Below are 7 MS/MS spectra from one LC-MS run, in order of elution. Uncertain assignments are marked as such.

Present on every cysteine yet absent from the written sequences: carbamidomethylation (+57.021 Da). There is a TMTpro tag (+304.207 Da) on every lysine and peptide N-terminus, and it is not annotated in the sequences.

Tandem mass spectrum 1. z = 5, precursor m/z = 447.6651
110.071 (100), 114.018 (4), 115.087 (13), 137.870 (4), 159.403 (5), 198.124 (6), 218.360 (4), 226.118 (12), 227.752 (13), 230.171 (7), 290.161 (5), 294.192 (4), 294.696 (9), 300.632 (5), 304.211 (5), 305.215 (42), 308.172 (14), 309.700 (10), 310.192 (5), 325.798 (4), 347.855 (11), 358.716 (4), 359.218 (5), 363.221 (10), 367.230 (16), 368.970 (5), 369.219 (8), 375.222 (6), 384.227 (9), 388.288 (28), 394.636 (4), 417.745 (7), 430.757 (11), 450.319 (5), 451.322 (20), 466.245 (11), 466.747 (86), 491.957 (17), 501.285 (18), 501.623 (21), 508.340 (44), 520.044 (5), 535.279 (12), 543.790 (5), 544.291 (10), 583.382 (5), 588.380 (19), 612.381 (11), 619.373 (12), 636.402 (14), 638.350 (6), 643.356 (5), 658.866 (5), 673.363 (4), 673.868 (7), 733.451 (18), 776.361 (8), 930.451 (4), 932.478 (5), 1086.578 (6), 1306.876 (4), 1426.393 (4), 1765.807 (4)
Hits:
#1 GGR(me)GGGGDHKPQGK - 0.35
#2 other - 0.65
Fragment annotation: 451.32 (y1), 508.34 (y2), 636.40 (y3), 733.45 (y4), 367.23 (y4^2), 583.38 (y5^2), 932.48 (b8), 466.75 (b8^2), 535.28 (b9^2), 501.29 (b10^3), 619.37 (y3-NH3), 310.19 (y3-NH3^2), 358.72 (y4-NH3^2), 198.12 (PQ-CO internal), 226.12 (PQ internal), 110.07 (Imm-H), 305.22 (intact tag), 501.62 (b10^3 iso1)

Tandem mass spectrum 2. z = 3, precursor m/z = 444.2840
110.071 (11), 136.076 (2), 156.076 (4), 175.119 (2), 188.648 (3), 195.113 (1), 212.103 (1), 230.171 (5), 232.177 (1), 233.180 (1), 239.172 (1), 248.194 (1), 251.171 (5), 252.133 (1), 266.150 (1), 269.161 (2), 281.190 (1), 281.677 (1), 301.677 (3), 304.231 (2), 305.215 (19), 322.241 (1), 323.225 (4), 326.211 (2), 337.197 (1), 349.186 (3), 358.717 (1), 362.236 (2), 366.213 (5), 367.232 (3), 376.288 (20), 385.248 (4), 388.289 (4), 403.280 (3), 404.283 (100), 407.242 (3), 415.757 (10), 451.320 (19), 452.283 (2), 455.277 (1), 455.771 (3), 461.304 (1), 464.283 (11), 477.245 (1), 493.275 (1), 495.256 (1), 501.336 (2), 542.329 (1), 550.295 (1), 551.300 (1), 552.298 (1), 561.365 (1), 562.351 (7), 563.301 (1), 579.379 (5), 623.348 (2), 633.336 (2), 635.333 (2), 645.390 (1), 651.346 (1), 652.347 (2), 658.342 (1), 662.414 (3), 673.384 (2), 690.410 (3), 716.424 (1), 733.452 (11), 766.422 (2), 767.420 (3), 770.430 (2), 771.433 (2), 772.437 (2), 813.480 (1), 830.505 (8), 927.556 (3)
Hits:
#1 VPPAT(-h2o)QK - 0.90
Modified residues: dehydration on T5 | Molecular formula: C49[13C]14H105N11[15N]4O15 | Precursor error: +2.7 ppm
Fragment annotation: 451.32 (y1), 579.38 (y2), 662.41 (y3), 733.45 (y4), 367.23 (y4^2), 830.51 (y5), 415.76 (y5^2), 927.56 (y6), 464.28 (y6^2), 404.28 (b1), 501.34 (b2), 561.37 (y2-H2O), 562.35 (y2-NH3), 281.68 (y2-NH3^2), 645.39 (y3-NH3), 716.42 (y4-NH3), 358.72 (y4-NH3^2), 813.48 (y5-NH3), 407.24 (y5-NH3^2), 455.28 (y6-H2O^2), 455.77 (y6-NH3^2), 376.29 (a1), 195.11 (PP internal), 212.10 (T(-h2o)Q internal), 252.13 (PAT(-h2o) internal), 266.15 (PPA internal), 349.19 (PPAT(-h2o) internal), 477.25 (PPAT(-h2o)Q internal), 305.22 (intact tag)

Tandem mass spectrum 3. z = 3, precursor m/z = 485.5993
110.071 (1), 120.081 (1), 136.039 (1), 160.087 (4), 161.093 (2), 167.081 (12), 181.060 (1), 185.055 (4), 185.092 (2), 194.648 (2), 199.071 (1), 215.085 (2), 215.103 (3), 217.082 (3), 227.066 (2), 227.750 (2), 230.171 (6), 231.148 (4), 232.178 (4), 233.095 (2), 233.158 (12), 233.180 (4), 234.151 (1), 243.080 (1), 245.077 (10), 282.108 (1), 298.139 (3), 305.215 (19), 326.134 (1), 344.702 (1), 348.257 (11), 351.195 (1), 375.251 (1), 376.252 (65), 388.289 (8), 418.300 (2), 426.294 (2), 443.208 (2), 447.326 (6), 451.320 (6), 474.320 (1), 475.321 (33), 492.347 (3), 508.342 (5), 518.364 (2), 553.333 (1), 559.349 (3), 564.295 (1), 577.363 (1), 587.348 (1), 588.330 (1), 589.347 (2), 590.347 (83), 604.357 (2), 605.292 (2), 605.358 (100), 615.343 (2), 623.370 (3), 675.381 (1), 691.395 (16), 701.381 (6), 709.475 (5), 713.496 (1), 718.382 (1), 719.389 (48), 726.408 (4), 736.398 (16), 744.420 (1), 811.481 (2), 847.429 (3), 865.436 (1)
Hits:
#1 AVDEMN(-nh3)GK - 0.75
#2 other - 0.25
Fragment annotation: 451.32 (y1), 508.34 (y2), 605.36 (y3), 736.40 (y4), 865.44 (y5), 376.25 (b1), 475.32 (b2), 590.35 (b3), 719.39 (b4), 587.35 (y3-H2O), 588.33 (y3-NH3), 847.43 (y5-H2O), 701.38 (b4-H2O), 348.26 (a1), 447.33 (a2), 691.40 (a4), 215.10 (VD internal), 217.08 (DE-CO internal), 227.07 (DE-H2O internal), 245.08 (DE internal), 305.22 (intact tag)

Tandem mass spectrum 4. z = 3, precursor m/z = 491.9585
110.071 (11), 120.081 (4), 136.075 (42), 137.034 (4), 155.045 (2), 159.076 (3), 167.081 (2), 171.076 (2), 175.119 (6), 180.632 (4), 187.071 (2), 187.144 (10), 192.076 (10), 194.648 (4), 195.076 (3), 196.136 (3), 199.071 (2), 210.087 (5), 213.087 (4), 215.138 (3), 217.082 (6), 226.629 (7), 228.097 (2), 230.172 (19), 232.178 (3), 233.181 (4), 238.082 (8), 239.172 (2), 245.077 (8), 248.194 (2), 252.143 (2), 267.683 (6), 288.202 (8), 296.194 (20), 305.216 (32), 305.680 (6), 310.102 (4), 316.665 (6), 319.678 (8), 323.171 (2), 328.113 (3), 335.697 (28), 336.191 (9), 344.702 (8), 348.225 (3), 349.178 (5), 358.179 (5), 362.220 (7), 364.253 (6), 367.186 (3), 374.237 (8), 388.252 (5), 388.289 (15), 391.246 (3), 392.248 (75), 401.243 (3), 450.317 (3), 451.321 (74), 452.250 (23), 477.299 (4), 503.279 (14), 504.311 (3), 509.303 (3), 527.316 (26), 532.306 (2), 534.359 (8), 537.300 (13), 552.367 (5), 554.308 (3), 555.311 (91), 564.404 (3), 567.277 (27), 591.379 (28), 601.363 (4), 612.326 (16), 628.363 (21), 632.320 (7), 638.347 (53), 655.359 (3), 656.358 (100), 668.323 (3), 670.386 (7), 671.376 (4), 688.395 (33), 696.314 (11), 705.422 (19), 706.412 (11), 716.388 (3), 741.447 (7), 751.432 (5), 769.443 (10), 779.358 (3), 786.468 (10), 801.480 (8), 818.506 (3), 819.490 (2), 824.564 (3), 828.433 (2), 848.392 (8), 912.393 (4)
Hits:
#1 SYTLNGT(-h2o)K - 0.85
#2 other - 0.15
Modified residues: dehydration on T7 | Molecular formula: C54[13C]14H110N12[15N]4O19 | Precursor error: +3.6 ppm
Fragment annotation: 451.32 (y1), 534.36 (y2), 267.68 (y2^2), 591.38 (y3), 296.19 (y3^2), 705.42 (y4), 818.51 (y5), 392.25 (b1), 555.31 (b2), 656.36 (b3), 769.44 (b4), 688.40 (y4-NH3), 344.70 (y4-NH3^2), 801.48 (y5-NH3), 401.24 (y5-NH3^2), 537.30 (b2-H2O), 638.35 (b3-H2O), 751.43 (b4-H2O), 364.25 (a1), 527.32 (a2), 628.36 (a3), 741.45 (a4), 187.14 (TL-CO internal), 215.14 (TL internal), 136.08 (Imm-Y), 305.22 (intact tag)

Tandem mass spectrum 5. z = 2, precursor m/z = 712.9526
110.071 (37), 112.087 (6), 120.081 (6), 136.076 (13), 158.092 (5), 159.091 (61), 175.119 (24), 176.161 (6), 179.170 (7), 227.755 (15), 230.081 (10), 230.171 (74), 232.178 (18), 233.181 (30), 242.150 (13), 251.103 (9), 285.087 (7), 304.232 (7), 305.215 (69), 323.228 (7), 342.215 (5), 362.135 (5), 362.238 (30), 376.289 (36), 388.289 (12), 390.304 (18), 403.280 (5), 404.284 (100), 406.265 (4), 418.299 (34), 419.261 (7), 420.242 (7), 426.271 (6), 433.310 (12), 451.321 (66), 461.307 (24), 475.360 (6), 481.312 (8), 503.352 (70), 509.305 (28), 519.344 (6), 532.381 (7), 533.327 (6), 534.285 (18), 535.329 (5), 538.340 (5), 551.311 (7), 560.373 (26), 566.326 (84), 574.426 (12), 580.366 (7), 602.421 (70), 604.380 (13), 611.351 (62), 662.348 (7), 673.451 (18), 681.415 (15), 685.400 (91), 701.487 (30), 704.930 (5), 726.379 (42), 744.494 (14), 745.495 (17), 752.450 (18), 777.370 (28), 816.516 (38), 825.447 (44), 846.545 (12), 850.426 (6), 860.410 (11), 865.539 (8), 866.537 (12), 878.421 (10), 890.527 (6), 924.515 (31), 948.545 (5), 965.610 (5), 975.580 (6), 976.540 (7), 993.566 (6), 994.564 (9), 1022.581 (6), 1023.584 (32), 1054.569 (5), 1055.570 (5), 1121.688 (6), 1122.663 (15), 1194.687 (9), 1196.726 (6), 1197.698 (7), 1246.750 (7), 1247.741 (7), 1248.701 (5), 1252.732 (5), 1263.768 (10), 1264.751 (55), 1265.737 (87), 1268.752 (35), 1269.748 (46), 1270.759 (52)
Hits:
#1 GVVLATEK - 0.90
Modified residues: only the fixed ones | Molecular formula: C52[13C]14H115N11[15N]4O18 | Precursor error: +0.8 ppm | Peptide ends: one end was not made by the enzyme
Fragment annotation: 451.32 (y1), 580.37 (y2), 681.42 (y3), 752.45 (y4), 865.54 (y5), 362.24 (b1), 461.31 (b2), 560.37 (b3), 673.45 (b4), 744.49 (b5), 433.31 (a2), 532.38 (a3), 305.22 (intact tag)

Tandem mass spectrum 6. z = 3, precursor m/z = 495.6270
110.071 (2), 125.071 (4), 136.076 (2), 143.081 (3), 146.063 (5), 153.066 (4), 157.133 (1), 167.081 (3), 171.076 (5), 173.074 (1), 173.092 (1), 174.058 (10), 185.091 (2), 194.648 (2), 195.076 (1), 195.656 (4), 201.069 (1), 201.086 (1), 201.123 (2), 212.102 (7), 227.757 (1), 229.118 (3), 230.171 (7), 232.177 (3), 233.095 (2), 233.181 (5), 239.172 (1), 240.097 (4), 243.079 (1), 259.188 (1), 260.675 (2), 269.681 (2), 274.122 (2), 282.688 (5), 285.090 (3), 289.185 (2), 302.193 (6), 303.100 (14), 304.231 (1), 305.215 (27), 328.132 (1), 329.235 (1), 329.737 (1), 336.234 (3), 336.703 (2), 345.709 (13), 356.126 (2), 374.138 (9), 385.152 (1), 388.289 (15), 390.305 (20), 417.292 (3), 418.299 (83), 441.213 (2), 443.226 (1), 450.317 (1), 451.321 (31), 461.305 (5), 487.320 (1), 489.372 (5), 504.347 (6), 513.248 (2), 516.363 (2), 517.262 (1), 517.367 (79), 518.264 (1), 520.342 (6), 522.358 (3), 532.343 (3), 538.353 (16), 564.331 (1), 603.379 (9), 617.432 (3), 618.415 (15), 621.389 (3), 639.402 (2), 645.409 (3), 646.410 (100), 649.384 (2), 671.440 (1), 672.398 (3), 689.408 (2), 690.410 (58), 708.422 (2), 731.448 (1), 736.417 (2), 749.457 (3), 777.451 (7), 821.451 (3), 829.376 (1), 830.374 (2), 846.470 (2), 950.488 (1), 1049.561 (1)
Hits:
#1 IVEMST(-h2o)SK - 0.60
#2 IVEMS(-h2o)TSK - 0.30
Fragment annotation (first sequence): 451.32 (y1), 538.35 (y2), 269.68 (y2^2), 621.39 (y3), 708.42 (y4), 418.30 (b1), 517.37 (b2), 646.41 (b3), 777.45 (b4), 520.34 (y2-H2O), 260.68 (y2-H2O^2), 603.38 (y3-H2O), 302.19 (y3-H2O^2), 690.41 (y4-H2O), 345.71 (y4-H2O^2), 821.45 (y5-H2O), 950.49 (y6-H2O), 1049.56 (y7-H2O), 846.47 (b5-H2O), 390.31 (a1), 489.37 (a2), 618.42 (a3), 749.46 (a4), 143.08 (ST(-h2o)-CO internal), 153.07 (ST(-h2o)-H2O internal), 171.08 (ST(-h2o) internal), 201.12 (VE-CO internal), 229.12 (VE internal), 305.22 (intact tag)

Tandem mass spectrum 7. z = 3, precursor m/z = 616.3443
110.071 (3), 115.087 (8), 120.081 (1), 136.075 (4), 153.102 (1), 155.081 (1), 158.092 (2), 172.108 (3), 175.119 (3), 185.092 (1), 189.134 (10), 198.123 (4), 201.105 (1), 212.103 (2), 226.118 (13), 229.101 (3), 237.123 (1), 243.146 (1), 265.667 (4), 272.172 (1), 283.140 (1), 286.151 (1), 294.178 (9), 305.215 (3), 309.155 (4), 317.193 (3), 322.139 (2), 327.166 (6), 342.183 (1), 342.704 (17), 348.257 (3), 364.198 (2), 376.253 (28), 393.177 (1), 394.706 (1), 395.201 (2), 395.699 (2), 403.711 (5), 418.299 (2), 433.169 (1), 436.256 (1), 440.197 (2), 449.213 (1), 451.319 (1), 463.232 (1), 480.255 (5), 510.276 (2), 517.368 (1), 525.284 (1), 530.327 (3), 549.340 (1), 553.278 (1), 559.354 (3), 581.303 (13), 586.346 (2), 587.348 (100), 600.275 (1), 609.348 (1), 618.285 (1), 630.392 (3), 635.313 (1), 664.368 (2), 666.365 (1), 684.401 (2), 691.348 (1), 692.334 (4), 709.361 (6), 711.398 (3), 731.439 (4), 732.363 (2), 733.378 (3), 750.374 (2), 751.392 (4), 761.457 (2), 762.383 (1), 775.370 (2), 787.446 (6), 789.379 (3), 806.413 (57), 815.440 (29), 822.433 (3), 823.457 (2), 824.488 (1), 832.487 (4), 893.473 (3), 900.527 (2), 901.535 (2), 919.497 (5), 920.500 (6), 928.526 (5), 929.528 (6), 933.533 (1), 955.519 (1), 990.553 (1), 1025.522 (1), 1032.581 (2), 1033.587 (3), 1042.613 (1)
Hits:
#1 APGGPMLLPQTYGAR(me) - 0.90
Modified residues: methylation on R15 | Molecular formula: C77[13C]7H136N20[15N]2O22S | Precursor error: +0.8 ppm
Fragment annotation: 189.13 (y1), 317.19 (y3), 480.26 (y4), 581.30 (y5), 709.36 (y6), 806.41 (y7), 403.71 (y7^2), 919.50 (y8), 1032.58 (y9), 376.25 (b1), 530.33 (b3), 587.35 (b4), 684.40 (b5), 815.44 (b6), 928.53 (b7), 172.11 (y1-NH3), 243.15 (y2-NH3), 463.23 (y4-NH3), 691.35 (y6-H2O), 692.33 (y6-NH3), 394.71 (y7-H2O^2), 395.20 (y7-NH3^2), 348.26 (a1), 559.35 (a4), 787.45 (a6), 900.53 (a7), 155.08 (PG internal), 198.12 (PQ-CO internal), 201.11 (PM-CO internal), 212.10 (PGG internal), 226.12 (PQ internal), 229.10 (PM internal), 309.16 (PGGP internal), 322.14 (TYG internal), 327.17 (PQT internal), 342.18 (PML internal), 393.18 (QTY internal), 440.20 (PGGPM internal), 553.28 (PGGPML internal), 618.29 (PQTYGA internal), 136.08 (Imm-Y), 305.22 (intact tag), 901.54 (a7 iso1), 920.50 (y8 iso1), 929.53 (b7 iso1)

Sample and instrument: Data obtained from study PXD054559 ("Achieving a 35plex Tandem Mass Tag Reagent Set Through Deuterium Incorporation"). This one is from Homo sapiens. Experimental condition: material: cells. The digesting enzyme was trypsin. Fragmented by HCD.